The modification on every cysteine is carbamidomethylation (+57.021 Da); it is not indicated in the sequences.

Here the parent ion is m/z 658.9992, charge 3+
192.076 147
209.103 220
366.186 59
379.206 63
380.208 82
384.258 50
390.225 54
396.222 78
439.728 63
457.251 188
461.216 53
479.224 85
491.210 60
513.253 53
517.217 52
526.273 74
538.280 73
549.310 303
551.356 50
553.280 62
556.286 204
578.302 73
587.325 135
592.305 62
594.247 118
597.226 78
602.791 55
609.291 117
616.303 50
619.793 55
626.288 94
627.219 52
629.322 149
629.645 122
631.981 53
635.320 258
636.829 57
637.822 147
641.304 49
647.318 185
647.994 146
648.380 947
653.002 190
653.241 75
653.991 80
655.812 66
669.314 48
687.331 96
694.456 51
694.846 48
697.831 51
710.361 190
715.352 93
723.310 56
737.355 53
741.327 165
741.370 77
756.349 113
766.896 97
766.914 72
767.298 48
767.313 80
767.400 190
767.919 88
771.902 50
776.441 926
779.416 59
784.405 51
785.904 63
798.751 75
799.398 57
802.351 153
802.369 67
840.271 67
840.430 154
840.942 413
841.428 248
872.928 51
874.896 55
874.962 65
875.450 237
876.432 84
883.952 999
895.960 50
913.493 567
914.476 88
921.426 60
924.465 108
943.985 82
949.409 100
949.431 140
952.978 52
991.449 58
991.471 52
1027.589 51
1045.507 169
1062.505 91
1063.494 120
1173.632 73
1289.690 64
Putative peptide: AHSFLMDFIHQVGLFGR
Estimated probability: 0.99
Theoretical neutral mass: 1973.9934 Da
Explained intensity: 52%
Bond coverage: 13 of 16
Species: Homo sapiens
Neutral mass: 1973.976 Da
Order not fixed by the main ion series: G13-L14, F15-R17
Assignments:
  209.103 b2+
  379.206 y3+
  380.208 y7-NH3++
  457.251 y8++
  526.273 internal FIHQ
  538.280 b5-H2O+
  549.310 y5+
  556.286 b5+
  587.325 y10++
  635.320 y16+++
  648.380 y6+
  653.002 precursor-H2O+++
  655.812 b11-NH3++
  669.314 b6-H2O+
  687.331 b6+
  710.361 y12++
  766.914 y13++
  776.441 y7+
  802.351 b7+
  840.430 y14++
  874.962 y15-H2O++
  875.450 y15-NH3++
  883.952 y15++
  913.493 y8+
  921.426 a8+
  943.985 y16-NH3++
  949.431 b8+
  1062.505 b9+
  1173.632 y10+

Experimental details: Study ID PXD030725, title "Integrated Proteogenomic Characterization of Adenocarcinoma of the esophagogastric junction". The sample is from Homo sapiens. Sample conditions: material: esophagogastric junction tissue. Digested with trypsin. The mass spectrometer was autoflex.